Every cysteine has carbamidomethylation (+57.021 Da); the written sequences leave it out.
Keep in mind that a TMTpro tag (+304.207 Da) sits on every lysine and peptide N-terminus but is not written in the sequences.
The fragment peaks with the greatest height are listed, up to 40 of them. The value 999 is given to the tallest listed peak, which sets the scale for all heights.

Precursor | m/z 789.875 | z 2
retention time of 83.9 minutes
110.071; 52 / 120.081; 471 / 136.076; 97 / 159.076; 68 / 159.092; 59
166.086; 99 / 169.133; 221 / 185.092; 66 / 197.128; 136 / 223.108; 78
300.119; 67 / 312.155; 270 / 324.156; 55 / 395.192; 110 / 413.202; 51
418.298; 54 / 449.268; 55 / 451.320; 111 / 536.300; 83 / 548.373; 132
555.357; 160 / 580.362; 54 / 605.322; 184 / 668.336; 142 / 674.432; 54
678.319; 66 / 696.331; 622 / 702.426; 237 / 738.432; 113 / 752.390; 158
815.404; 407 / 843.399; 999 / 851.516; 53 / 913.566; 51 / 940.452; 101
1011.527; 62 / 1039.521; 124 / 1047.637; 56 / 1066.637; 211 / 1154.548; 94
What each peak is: 120.081: Imm-F | 159.076: TG internal | 166.086: y1 | 169.133: PV-CO internal | 197.128: PV internal | 223.108: y2 | 312.155: PVD internal | 324.156: y3 | 413.202: PVDT internal | 449.268: b2 | 536.300: b3 | 668.336: a4 | 678.319: b4-H2O | 696.331: b4 | 815.404: a5 | 843.399: b5 | 940.452: b6 | 1011.527: a7 | 1039.521: b7 | 1154.548: b8
Proposed peptide: GSSCFPVDTTGF, 0.99
Modifications: only the fixed ones | Share of listed intensity explained: 67% | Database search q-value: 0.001 | Source protein: Beta-adducin (Add2, Q05764) | Neutral mass: 1577.735 Da | Cleavage: one end was not made by the enzyme

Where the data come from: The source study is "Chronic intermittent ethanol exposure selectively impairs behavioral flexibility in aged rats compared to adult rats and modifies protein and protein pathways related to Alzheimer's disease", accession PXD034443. Derived from Rattus norvegicus. Experimental condition: material: hippocampus; time: aged (70 weeks old at start); tmt mix: ethanol gavage and water gavage rats; fraction: 21. Peptides were produced with trypsin as the protease. Data acquired on Q Exactive HF.